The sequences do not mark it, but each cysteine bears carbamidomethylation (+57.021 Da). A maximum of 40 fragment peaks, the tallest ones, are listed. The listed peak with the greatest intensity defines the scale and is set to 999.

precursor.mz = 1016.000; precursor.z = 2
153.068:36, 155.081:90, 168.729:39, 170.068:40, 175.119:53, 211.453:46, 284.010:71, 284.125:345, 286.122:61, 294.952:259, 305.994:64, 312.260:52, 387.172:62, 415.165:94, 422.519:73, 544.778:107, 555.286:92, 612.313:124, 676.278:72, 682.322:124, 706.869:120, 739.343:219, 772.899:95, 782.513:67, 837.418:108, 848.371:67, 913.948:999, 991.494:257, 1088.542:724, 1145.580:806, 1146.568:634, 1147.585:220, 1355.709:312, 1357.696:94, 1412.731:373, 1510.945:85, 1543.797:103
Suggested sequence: GFPGEMGPIGPPGPQGPPGER
Reliability: 99%
Competing matches: none
Modified residues: none
Theoretical neutral mass: 2029.9680 Da
Share of listed intensity explained: 66%
Bonds covered: 10 of 20
Protein match: Collagen alpha-1(X) chain (COL10A1, Q03692)
Position in protein: 238-258
Taxon: Homo sapiens
Order not fixed by the main ion series: G1-F2, P3-M6, P8-I9, P12-G13, P14-Q15, P17-E20
Explained peaks:
155.081,PG internal
175.119,y1
284.125,PGE internal
286.122,MGP internal
415.165,PGEM internal
544.778,y11^2
555.286,y5
612.313,y6
676.278,b7
706.869,y15^2
837.418,y8
913.948,y19^2
991.494,y10
1088.542,y11
1145.580,y12
1355.709,y14
1412.731,y15

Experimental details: organism=Homo sapiens. The enzyme used for digestion was trypsin. Peptide fragmentation: HCD.